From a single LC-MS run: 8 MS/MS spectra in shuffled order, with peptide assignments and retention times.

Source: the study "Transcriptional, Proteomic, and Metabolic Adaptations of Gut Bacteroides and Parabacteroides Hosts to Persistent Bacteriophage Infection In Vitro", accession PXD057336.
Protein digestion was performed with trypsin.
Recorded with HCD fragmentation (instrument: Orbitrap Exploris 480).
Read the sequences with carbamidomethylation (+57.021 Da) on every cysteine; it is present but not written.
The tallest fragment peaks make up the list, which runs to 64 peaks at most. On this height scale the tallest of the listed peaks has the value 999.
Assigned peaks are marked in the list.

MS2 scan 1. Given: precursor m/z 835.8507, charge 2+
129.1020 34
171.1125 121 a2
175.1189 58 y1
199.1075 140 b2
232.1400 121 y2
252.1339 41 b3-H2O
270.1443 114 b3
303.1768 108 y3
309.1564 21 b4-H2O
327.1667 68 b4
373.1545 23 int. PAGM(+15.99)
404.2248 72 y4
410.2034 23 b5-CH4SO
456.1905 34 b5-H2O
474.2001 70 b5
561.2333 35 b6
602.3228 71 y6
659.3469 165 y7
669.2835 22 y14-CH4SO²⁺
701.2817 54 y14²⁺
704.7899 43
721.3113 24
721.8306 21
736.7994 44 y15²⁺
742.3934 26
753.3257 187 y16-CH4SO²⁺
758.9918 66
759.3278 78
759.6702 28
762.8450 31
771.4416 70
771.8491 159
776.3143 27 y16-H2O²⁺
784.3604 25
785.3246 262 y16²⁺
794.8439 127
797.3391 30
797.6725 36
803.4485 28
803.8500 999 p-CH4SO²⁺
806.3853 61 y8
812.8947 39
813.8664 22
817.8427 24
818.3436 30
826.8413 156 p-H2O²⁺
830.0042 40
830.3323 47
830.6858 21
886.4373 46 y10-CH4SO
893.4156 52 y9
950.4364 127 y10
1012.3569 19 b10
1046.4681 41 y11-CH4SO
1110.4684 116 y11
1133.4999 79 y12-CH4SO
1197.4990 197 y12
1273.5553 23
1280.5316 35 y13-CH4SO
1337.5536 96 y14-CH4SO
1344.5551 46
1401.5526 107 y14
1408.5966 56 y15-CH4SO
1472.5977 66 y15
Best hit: TPAGM(+15.99)SCGSM(+15.99)GPTTAGR (prob. 0.99)
RT: 36.7 min

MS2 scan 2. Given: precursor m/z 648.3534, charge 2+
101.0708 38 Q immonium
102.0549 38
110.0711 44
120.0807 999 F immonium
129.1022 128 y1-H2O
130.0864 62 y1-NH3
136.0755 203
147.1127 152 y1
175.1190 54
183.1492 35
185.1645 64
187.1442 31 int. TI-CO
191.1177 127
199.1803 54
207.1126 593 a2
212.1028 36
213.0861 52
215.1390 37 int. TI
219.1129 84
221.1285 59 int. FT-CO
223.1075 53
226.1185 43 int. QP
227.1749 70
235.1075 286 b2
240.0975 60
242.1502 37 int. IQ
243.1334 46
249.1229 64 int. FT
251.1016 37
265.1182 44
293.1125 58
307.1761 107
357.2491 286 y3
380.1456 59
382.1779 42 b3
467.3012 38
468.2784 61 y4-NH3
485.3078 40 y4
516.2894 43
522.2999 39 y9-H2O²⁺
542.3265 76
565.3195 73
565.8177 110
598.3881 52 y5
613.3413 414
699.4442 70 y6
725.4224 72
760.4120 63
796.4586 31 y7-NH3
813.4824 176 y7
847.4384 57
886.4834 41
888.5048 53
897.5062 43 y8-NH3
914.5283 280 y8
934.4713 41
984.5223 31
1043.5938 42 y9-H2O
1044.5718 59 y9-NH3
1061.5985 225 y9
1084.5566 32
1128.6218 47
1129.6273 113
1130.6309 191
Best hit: SFFTNTIQPLK (prob. 0.99)
RT: 77.5 min

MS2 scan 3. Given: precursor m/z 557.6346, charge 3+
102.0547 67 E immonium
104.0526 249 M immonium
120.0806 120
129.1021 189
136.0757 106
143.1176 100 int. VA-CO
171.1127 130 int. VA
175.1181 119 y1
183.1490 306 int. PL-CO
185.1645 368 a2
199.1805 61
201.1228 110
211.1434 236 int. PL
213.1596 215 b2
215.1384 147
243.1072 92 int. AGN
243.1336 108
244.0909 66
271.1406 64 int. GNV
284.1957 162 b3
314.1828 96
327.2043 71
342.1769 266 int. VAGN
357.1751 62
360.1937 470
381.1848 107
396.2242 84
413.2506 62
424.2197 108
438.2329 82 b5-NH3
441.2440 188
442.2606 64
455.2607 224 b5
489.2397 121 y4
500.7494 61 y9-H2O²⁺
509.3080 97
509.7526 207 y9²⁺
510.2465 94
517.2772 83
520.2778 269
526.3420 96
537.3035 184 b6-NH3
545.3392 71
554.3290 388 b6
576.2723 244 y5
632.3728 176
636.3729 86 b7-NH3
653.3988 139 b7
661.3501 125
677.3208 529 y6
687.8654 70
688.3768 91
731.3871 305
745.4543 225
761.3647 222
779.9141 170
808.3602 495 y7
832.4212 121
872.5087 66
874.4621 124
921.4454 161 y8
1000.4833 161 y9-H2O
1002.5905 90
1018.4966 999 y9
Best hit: IVAGNVVPLMTSEGQR (prob. 0.99)
RT: 75.0 min

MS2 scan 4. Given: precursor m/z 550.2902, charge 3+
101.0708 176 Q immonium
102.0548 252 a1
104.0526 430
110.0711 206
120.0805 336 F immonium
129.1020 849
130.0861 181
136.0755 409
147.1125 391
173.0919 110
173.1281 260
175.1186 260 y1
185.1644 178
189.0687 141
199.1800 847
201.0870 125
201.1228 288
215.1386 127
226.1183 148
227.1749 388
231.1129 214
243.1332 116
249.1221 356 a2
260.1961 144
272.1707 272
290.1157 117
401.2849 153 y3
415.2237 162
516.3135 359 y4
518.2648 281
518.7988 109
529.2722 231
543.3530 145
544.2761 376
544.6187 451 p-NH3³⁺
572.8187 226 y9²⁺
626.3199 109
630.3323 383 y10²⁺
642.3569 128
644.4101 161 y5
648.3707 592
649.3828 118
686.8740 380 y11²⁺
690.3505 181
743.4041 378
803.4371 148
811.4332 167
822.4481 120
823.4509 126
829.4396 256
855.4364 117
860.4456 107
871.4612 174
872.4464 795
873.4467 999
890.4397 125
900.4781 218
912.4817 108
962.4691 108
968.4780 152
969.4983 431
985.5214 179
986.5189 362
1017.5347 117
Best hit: EFLDKDEQKDLLR (prob. 0.99)
Further peaks fit a co-eluting peptide: ILETIQEPR (2+, m/z 549.81): b2 227.1749, y2 272.1707, y4 529.2722, y5 642.3569, y6 743.4041, y7 872.4464
RT: 54.1 min

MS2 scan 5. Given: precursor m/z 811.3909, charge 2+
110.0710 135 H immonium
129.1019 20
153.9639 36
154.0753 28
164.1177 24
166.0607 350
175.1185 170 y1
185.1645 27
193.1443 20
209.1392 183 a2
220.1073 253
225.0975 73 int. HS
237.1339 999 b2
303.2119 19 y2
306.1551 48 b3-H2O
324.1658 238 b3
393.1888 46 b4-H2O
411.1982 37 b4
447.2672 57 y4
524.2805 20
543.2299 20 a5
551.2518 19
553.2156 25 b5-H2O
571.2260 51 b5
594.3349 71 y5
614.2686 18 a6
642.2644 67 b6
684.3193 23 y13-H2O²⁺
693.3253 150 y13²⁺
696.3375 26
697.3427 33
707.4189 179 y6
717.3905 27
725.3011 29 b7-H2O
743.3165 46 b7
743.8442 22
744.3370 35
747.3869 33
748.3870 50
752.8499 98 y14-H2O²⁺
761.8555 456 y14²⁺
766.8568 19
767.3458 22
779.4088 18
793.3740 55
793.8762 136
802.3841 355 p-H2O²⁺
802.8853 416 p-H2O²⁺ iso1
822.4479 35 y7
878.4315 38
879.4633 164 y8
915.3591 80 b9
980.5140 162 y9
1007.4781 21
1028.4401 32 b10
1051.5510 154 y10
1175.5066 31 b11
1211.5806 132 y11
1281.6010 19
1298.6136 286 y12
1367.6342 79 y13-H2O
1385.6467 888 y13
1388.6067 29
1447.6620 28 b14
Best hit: VHSSCATGDIFGSKR (prob. 0.99)
RT: 39.6 min

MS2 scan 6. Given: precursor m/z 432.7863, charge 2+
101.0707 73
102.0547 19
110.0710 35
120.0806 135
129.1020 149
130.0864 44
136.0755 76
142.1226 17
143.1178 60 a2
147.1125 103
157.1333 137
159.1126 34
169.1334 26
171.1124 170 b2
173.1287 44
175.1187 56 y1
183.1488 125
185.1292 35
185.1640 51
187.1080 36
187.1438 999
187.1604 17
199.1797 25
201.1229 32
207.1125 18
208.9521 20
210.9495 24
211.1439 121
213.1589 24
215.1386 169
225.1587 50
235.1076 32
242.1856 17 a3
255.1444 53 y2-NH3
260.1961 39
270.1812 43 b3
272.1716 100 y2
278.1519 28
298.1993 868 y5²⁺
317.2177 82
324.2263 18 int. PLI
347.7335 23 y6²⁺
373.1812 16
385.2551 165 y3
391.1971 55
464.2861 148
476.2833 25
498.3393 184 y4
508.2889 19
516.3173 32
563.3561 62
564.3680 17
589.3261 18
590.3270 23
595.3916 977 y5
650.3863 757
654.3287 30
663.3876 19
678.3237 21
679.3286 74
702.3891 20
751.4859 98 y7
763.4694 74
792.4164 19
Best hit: LGVPLIPR (prob. 0.99)
Further peaks fit a co-eluting peptide: TLSVFGLK (2+, m/z 432.76): y1 147.1125, b2 215.1386, y2 260.1961, y3 317.2177, y4 464.2861, y5 563.3561, y6 650.3863, y7 763.4694
RT: 72.0 min

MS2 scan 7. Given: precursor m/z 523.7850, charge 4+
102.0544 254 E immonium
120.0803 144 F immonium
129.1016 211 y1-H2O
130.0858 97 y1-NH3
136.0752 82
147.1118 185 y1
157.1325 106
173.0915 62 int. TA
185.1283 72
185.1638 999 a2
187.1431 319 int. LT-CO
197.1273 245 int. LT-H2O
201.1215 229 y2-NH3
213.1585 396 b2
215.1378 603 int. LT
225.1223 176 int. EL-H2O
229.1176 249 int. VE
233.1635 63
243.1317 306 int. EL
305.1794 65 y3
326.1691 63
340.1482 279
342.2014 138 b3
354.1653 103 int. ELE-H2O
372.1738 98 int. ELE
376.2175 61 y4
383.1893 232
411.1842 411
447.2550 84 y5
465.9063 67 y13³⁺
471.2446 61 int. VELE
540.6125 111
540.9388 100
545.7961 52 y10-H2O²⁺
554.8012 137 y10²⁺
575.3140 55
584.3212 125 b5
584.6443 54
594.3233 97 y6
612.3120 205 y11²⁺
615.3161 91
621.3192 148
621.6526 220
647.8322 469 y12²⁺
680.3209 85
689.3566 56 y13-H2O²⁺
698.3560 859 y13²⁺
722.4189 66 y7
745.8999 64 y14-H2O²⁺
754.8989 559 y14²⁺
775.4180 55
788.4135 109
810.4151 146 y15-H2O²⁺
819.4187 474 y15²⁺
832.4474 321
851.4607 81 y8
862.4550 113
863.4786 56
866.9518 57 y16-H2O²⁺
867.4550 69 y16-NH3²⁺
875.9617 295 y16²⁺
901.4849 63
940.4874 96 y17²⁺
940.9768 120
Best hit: IVELELTADEKEKFAASAK (prob. 0.99)
RT: 115.9 min

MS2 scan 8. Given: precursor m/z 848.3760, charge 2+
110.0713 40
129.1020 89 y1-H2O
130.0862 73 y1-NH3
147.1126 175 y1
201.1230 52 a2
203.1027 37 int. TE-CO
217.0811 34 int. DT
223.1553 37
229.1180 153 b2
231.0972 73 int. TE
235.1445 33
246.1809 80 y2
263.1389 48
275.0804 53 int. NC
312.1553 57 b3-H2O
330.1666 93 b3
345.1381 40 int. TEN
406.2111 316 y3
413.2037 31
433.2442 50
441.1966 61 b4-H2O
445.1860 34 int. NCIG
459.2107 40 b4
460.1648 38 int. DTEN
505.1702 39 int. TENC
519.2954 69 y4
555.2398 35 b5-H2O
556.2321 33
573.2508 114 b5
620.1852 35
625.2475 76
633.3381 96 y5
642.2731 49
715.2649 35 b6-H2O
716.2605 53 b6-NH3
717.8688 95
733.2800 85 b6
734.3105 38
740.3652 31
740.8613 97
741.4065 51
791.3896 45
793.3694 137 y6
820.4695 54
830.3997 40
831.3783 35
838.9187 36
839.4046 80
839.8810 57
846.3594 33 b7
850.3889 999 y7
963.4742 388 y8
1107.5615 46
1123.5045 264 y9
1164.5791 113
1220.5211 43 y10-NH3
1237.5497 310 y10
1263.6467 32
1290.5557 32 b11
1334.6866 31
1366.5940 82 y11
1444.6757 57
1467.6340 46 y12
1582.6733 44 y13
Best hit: IDTENCIGCNICVK (prob. 0.99)
Further peaks fit a co-eluting peptide: YVVAVGGCAVSGGPFKK (2+, m/z 848.45): b2 263.1389, b4 433.2442, y11 1107.5615, y12 1164.5791, y13 1263.6467, y14 1334.6866
RT: 59.4 min